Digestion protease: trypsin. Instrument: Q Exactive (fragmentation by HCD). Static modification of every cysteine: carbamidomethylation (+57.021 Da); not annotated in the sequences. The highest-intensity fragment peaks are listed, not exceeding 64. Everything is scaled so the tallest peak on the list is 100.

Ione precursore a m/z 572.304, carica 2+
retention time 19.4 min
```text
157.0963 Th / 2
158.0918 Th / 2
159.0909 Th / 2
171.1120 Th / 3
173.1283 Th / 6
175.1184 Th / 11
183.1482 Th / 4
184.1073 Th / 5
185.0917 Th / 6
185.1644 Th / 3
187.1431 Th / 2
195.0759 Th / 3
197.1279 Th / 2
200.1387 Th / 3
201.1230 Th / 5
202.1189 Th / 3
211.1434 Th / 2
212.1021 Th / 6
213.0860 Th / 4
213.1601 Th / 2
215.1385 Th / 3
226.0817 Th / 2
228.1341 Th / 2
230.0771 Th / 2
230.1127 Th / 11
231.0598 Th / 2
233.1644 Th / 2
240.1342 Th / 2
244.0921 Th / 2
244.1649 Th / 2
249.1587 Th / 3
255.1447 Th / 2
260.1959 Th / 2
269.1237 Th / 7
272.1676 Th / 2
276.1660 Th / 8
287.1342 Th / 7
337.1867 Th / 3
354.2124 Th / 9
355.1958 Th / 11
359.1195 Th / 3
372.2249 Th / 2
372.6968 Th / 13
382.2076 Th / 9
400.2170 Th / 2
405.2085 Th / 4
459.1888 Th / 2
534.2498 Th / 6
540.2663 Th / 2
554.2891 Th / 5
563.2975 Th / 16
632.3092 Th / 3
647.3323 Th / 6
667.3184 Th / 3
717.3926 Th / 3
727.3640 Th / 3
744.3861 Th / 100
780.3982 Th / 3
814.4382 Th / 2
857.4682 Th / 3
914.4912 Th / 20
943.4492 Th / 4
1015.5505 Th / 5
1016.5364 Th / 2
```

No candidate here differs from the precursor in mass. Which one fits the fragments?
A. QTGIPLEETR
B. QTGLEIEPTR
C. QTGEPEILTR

Choice A (QTGIPLEETR). Compare the matched b and y ions: 12 for A, 10 for B and 7 for C.

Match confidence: 0.99
Peak labels:
744.3861 → y6
914.4912 → y8
563.2975 → p-H2O^2+
372.6968 → y6^2+
175.1184 → y1
230.1127 → b2
382.2076 → b4-H2O
276.1660 → y2
287.1342 → b3
269.1237 → b3-H2O
534.2498 → y4
212.1021 → b2-H2O
647.3323 → y5
213.0860 → b2-NH3
183.1482 → internal IP-CO
405.2085 → y3
727.3640 → y6-NH3
171.1120 → internal GI
857.4682 → y7
202.1189 → a2
211.1434 → internal IP
400.2170 → b4
372.2249 → a4
158.0918 → y1-NH3